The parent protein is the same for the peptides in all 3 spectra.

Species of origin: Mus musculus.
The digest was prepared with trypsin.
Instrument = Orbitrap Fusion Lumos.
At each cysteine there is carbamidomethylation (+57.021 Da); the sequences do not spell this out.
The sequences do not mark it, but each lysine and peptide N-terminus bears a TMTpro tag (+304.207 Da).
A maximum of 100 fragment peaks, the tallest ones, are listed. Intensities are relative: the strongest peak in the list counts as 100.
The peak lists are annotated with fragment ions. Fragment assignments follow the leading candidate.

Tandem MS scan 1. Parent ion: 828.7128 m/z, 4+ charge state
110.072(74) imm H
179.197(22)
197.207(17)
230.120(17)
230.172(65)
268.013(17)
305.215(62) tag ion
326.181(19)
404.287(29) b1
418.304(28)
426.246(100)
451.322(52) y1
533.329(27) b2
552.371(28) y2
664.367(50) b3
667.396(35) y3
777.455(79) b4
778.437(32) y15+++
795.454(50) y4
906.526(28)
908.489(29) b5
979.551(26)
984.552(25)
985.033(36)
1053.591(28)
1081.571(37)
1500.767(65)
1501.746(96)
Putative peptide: VEMLMAPSKEQDVLLSHQDTK - confident

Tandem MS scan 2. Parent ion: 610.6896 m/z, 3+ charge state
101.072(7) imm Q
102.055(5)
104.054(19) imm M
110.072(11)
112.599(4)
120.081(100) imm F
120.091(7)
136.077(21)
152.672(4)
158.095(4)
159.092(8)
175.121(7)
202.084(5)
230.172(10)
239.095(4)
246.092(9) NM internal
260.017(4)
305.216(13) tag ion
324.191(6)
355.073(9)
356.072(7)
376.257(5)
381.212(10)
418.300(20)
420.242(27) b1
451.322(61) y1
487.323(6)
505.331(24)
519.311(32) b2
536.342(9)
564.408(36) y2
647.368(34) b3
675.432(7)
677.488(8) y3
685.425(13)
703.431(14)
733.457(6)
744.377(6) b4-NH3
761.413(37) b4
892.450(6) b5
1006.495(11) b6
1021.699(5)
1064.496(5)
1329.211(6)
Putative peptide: DVQNMNFLLK - confident

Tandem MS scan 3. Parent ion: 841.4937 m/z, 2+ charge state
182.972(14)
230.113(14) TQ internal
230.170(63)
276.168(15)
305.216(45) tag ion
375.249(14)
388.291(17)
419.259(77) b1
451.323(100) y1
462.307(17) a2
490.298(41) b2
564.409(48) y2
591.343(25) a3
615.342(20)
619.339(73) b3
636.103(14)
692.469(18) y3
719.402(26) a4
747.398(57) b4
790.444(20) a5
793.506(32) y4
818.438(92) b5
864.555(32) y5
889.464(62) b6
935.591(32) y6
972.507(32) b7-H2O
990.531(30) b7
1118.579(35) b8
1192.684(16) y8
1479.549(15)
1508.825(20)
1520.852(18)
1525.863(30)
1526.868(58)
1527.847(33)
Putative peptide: NAEQAATQLK - confident

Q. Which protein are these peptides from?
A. Kinectin (Ktn1, Q61595).

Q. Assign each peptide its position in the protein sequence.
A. VEMLMAPSKEQDVLLSHQDTK (183-203), NAEQAATQLK (481-490), DVQNMNFLLK (642-651).

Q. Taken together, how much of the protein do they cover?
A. 41 of 1327 residues (3%).